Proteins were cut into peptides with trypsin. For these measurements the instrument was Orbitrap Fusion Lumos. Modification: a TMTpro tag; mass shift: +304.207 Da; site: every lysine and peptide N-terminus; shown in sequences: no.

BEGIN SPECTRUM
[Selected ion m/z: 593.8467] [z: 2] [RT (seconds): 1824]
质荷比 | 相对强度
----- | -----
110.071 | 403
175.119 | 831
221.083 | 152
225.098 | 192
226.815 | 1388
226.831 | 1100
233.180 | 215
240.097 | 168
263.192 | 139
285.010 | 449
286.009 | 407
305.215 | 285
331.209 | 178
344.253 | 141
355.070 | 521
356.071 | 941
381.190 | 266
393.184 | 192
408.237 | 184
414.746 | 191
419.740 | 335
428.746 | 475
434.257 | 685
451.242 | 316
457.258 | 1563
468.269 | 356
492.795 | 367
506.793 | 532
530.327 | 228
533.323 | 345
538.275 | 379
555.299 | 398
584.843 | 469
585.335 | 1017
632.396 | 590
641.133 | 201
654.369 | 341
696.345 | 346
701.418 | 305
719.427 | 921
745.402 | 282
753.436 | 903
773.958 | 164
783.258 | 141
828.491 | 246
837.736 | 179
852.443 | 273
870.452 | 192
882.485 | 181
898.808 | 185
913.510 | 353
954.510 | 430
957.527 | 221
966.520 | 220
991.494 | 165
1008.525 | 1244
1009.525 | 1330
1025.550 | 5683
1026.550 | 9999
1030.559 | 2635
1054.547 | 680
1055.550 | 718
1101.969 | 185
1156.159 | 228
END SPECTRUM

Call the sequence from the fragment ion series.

With a charge of 2+, the precursor at m/z 593.8467 amounts to 1185.679 Da as a neutral molecule.

Start at 19.018 (water plus a proton) and follow the y series from the C-terminus:
y1 175.119: +156.101 = R
y? 331.209: +156.090 = perhaps R, or G + V (order unknown)
y? 468.269: +137.060 = H
y? 555.299: +87.030 = S
y? 654.369: +99.070 = V
y? 753.436: +99.067 = V
Remainder from the last y ion to MH+: 433.25 = E with the terminal +304.21

b ladder, read from the N-terminal end, beginning with a proton (1.007):
b1 434.257: +433.250 = E with the terminal +304.21
b2 533.323: +99.066 = V
b3 632.396: +99.073 = V
b4 719.427: +87.031 = S
b6 913.510: +194.083 = perhaps G + H (order unknown)
Between the last b ion and the whole peptide (MH+ - H2O): 255.17 = perhaps R + V (order unknown)

From b 913.510, y 331.209 and the neutral mass: 57.03 = G
From b 913.510, y 175.119 and the neutral mass: 99.06 = V

Match = EVVSHGVR, mass (calc.) = 1185.679 Da.

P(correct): 0.99
Marked peaks:
mz,ion
175.119,y1
331.209,y3
468.269,y4
555.299,y5
654.369,y6
753.436,y7
434.257,b1
533.323,b2
632.396,b3
719.427,b4
428.746,b5++
913.510,b6
457.258,b6++
506.793,b7++
451.242,y4-NH3
538.275,y5-NH3
701.418,b4-H2O
419.740,b5-H2O++
584.843,precursor-H2O++
585.335,precursor-NH3++
381.190,VSHG internal
110.071,Imm-H
305.215,tag ion